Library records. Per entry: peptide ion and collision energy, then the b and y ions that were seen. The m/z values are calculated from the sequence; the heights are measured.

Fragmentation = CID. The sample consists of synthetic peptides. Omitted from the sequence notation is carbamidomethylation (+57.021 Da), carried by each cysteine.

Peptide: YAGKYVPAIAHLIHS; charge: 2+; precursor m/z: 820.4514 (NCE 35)
235.108 9 b2
243.109 24 y2
292.129 10 b3
356.193 32 y3
390.208 6 b7²⁺
420.224 82 b4
431.251 32 y8²⁺
469.277 34 y4
482.269 7 b9²⁺
529.311 12 y10²⁺
583.287 137 b5
586.317 42 b11²⁺
606.336 63 y5
642.859 51 b12²⁺
674.890 48 y12²⁺
677.373 149 y6
682.356 640 b6
699.401 104 b13²⁺
703.401 157 y13²⁺
738.920 31 y14²⁺
767.930 628 b14²⁺
779.409 33 b7
790.457 64 y7
850.446 22 b8
861.494 26 y8
958.547 999 y9
963.530 146 b9
1034.567 72 b10
1057.615 232 y10
1171.626 39 b11
1220.679 265 y11
1284.710 71 b12
1348.774 4 y12
1397.794 171 b13
1405.795 10 y13
1476.832 1 y14

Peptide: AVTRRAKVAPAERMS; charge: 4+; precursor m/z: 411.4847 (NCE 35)
171.113 10 b2
195.459 3 b5³⁺
197.099 3 y3²⁺
219.138 3 b6³⁺
237.090 8 y2
261.621 3 y4²⁺
261.836 3 b7³⁺
272.160 3 b3
292.685 20 b5²⁺
294.859 12 b8³⁺
297.139 5 y5²⁺
318.538 91 b9³⁺
328.204 13 b6²⁺
330.180 6 y9³⁺
345.666 537 y6²⁺
350.889 524 b10³⁺
353.859 17 y10³⁺
374.568 716 b11³⁺
381.184 148 y7²⁺
392.251 75 b7²⁺
393.191 154 y3
405.892 5 y11³⁺
417.582 15 b12³⁺
428.262 89 b4
430.718 4 y8²⁺
441.785 56 b8²⁺
457.926 5 y12³⁺
469.616 297 b13³⁺
477.304 999 b9²⁺
491.609 44 y13³⁺
494.766 14 y9²⁺
513.296 302 b14³⁺
522.234 395 y4
530.284 20 y10²⁺
561.349 164 b11²⁺
584.363 15 b5
593.271 234 y5
608.335 1 y11²⁺
625.870 12 b12²⁺
655.400 6 b6
686.385 1 y12²⁺
690.324 82 y6
761.361 1 y7
769.441 1 b14²⁺
783.495 1 b7
786.444 1 y14²⁺
860.429 1 y8

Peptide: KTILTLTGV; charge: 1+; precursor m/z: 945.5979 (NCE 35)
276.155 8 y3
343.234 47 b3
389.239 11 y4
456.318 158 b4
490.287 27 y5
557.366 244 b5
603.371 81 y6
670.450 819 b6
716.455 23 y7
771.497 999 b7
817.503 30 y8
828.519 675 b8

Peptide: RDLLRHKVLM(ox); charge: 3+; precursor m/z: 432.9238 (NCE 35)
166.053 208 y1
193.113 1 b3²⁺
272.135 118 b2
279.137 164 y2
322.183 16 y5²⁺
327.706 147 b5²⁺
378.206 500 y3
396.235 83 b6²⁺
400.234 69 y6²⁺
456.776 5 y7²⁺
460.283 309 b7²⁺
498.303 20 b4
506.301 28 y4
509.817 406 b8²⁺
513.318 160 y8²⁺
566.359 999 b9²⁺
570.832 23 y9²⁺
643.360 54 y5
654.405 16 b5
791.464 1 b6
799.461 2 y6

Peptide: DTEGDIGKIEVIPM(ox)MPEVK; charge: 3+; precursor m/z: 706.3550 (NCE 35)
217.082 4 b2
246.181 22 y2
302.162 5 y5²⁺
346.124 14 b3
375.224 3 y3
375.680 3 y6²⁺
403.146 11 b4
408.690 3 b8²⁺
424.206 428 y7²⁺
465.232 16 b9²⁺
472.277 48 y4
480.748 40 y8²⁺
518.173 51 b5
529.754 50 b10²⁺
530.282 50 y9²⁺
579.288 463 b11²⁺
603.317 30 y5
631.257 146 b6
635.830 356 b12²⁺
684.356 81 b13²⁺
688.278 388 b7
715.393 13 y12²⁺
750.352 29 y6
757.874 23 b14²⁺
800.446 18 y14²⁺
816.373 34 b8
823.394 47 b15²⁺
847.405 999 y7
857.960 40 y15²⁺
871.921 17 b16²⁺
886.470 32 y16²⁺
936.442 9 b17²⁺
950.992 72 y17²⁺
960.489 66 y8
985.976 34 b18²⁺
1001.515 6 y18²⁺
1058.500 56 b10
1059.558 23 y9
1157.568 207 b11
1270.652 126 b12
1301.684 3 y11
1367.705 2 b13

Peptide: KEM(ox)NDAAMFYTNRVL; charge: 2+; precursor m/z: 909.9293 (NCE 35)
258.145 20 b2
387.271 33 y3
405.180 40 b3
454.186 50 b8²⁺
501.314 105 y4
519.223 44 b4
522.271 27 y8²⁺
593.308 83 y10²⁺
602.362 244 y5
609.252 42 b10²⁺
634.250 202 b5
705.287 146 b6
716.797 34 b12²⁺
765.425 293 y6
776.324 138 b7
781.361 155 y13²⁺
794.848 258 b13²⁺
844.382 999 b14²⁺
912.494 48 y7
1043.534 210 y8
1054.433 100 b9
1114.571 173 y9
1185.609 441 y10
1217.497 87 b10
1300.635 151 y11
1318.544 40 b11
1414.678 51 y12
1432.587 4 b12
1561.714 39 y13
1690.756 44 y14

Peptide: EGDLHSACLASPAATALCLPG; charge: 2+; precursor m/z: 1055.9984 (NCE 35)
302.098 1 b3
415.182 3 b4
446.207 34 y4
527.735 8 b10²⁺
552.241 21 b5
559.291 57 y5
571.251 82 b11²⁺
630.328 29 y6
655.296 9 b13²⁺
690.814 14 b14²⁺
710.310 23 b7
731.376 38 y7
741.338 35 b15²⁺
776.857 50 b16²⁺
802.413 27 y8
848.911 28 y17²⁺
870.341 69 b8
873.450 23 y9
905.453 70 y18²⁺
913.414 260 b18²⁺
962.966 53 y19²⁺
970.503 999 y10
983.425 82 b9
991.477 51 y20²⁺
1018.482 64 b20²⁺
1128.572 28 y12
1141.494 197 b11
1238.547 18 b12
1241.656 39 y13
1309.584 59 b13
1380.621 83 b14
1401.687 30 y14
1472.724 5 y15
1481.669 46 b15
1552.706 69 b16
1665.790 61 b17
1696.815 8 y17
1825.821 37 b18
1938.905 53 b19

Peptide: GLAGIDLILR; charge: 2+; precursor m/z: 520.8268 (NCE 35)
171.113 90 b2
175.119 77 y1
242.150 127 b3
288.203 334 y2
299.171 98 b4
315.203 1 y5²⁺
371.745 10 y6²⁺
400.255 4 y7²⁺
401.287 190 y3
412.255 581 b5
435.774 589 y8²⁺
492.316 37 y9²⁺
514.371 150 y4
527.282 18 b6
629.398 999 y5
640.366 126 b7
742.482 199 y6
753.451 263 b8
799.504 480 y7
866.535 182 b9
870.541 421 y8

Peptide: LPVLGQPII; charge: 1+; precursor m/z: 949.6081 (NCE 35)
310.213 80 b3
342.239 132 y3
423.297 70 b4
470.297 29 y4
480.318 35 b5
527.319 22 y5
608.377 999 b6
640.403 98 y6
705.429 67 b7
739.471 31 y7
818.513 347 b8
836.524 54 y8

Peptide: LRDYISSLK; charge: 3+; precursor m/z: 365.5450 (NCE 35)
147.113 19 y1
174.118 3 y3²⁺
193.113 3 b3²⁺
217.634 120 y4²⁺
270.192 10 b2
274.176 60 y5²⁺
274.645 60 b4²⁺
331.187 333 b5²⁺
347.229 98 y3
374.703 30 b6²⁺
385.219 18 b3
413.221 5 y7²⁺
418.219 5 b7²⁺
434.261 999 y4
474.761 3 b8²⁺
491.272 6 y8²⁺
547.345 37 y5
548.283 339 b4
661.367 59 b5
710.408 1 y6
748.399 2 b6
825.435 1 y7
835.431 1 b7

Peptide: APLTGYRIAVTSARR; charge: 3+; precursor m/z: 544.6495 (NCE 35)
169.097 57 b2
175.119 124 y1
201.632 10 y3²⁺
245.148 19 y4²⁺
282.181 36 b3
295.672 79 y5²⁺
331.220 20 y2
345.206 49 y6²⁺
380.725 50 y7²⁺
383.229 41 b4
402.257 48 y3
436.753 91 b8²⁺
437.267 91 y8²⁺
440.250 29 b5
472.272 138 b9²⁺
489.289 471 y4
515.317 684 y9²⁺
572.330 41 b11²⁺
590.337 153 y5
596.849 91 y10²⁺
603.314 32 b6
625.360 526 y11²⁺
651.364 16 b13²⁺
675.884 573 y12²⁺
689.405 88 y6
729.415 326 b14²⁺
732.426 999 y13²⁺
759.415 41 b7
760.442 30 y7
780.952 150 y14²⁺
872.499 30 b8
873.526 29 y8
943.536 44 b9
1042.604 39 b10
1143.652 10 b11
1230.684 5 b12
1249.712 3 y11
1301.721 4 b13